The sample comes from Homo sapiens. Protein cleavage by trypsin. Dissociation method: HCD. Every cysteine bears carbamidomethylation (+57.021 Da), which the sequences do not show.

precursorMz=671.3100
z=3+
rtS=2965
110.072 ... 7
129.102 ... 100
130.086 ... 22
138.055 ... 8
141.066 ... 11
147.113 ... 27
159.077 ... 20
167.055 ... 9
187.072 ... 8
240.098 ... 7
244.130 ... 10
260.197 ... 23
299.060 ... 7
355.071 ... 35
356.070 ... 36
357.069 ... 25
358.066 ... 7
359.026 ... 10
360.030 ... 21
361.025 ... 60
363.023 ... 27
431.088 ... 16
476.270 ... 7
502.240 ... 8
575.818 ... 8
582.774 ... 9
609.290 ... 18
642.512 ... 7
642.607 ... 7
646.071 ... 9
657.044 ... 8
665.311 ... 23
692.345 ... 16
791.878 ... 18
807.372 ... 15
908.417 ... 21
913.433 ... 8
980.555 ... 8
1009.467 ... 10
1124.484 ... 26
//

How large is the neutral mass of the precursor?
Result 2010.908 Da; calc: (m/z − 1.00728) × 3.

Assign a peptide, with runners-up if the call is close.
GEDKTTQKDTTDSESELK
Probability correct: 0.90

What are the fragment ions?
y1 = 147.113; y2 = 260.197; y4 = 476.270; y6 = 692.345; y7 = 807.372; y8 = 908.417; y9 = 1009.467; y10 = 1124.484; y14++ = 791.878; y16++ = 913.433; y16+++ = 609.290; b2 = 187.072; b9++ = 502.240; y1-H2O = 129.102; y1-NH3 = 130.086; a2 = 159.077; precursor-H2O+++ = 665.311